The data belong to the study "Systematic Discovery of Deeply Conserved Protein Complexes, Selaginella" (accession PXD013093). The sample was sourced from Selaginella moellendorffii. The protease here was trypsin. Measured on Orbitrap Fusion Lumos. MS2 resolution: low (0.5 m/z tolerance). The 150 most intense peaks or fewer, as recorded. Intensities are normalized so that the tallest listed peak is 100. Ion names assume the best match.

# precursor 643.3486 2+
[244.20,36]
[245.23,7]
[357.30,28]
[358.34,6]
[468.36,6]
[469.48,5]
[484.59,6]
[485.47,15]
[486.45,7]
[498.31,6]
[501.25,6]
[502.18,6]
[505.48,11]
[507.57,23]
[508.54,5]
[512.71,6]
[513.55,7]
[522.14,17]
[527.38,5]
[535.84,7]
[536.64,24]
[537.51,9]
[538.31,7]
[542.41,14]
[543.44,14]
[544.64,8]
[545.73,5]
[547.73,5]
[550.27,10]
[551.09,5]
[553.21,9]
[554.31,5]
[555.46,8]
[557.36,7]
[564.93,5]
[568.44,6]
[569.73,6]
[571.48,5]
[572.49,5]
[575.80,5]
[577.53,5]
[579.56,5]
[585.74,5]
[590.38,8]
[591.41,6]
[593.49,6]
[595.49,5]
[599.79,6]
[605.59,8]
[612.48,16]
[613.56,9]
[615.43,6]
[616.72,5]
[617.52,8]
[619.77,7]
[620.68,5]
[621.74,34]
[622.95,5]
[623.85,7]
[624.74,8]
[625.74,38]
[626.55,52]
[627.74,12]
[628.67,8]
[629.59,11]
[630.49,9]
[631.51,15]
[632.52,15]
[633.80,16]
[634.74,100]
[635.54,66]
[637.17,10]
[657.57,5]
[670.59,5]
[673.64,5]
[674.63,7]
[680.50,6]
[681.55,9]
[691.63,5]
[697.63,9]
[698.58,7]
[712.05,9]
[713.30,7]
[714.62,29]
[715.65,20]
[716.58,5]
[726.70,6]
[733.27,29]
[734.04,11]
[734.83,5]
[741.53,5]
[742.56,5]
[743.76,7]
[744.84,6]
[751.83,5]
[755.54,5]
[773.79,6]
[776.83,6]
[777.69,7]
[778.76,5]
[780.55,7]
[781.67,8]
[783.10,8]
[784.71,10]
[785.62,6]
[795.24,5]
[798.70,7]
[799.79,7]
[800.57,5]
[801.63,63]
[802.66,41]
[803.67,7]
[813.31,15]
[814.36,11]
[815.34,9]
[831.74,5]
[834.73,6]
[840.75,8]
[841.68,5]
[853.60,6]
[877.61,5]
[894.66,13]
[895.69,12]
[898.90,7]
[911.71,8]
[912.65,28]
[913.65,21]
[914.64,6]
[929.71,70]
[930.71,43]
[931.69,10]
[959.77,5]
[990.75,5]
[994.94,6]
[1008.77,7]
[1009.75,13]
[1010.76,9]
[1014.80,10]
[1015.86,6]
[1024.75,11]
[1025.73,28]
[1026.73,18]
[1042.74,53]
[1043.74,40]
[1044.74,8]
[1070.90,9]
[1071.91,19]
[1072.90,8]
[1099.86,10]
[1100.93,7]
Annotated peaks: y5 at 543.44; y6 at 657.57; y7 at 714.62; y8 at 801.63; y9 at 929.71; y10 at 1042.74; y10 2+ at 522.14; y11 at 1099.86; b4 at 485.47; b5 at 572.49; b6 at 629.59; b4-NH3 at 468.36; b5-NH3 at 555.46; b6-NH3 at 612.48; b2 or y2 at 244.20; b3 or y3 at 357.30; b9-H2O or y9-H2O at 911.71; b9-NH3 or y9-NH3 at 912.65; b10-H2O or y10-H2O at 1024.75; b10-NH3 or y10-NH3 at 1025.73; p-H2O 2+ at 634.74; y8 isotope at 802.66; y9 isotope at 930.71; y10 isotope at 1043.74; y11 isotope at 1100.93
Peptide candidates:
1) WGIQSGNSVLPK [0.99]
Modifications: none | Intensity explained: 37% | Bond coverage: 7 of 11 | Measured neutral mass: 1284.683 Da | Residues whose order the peaks leave open: S8-K12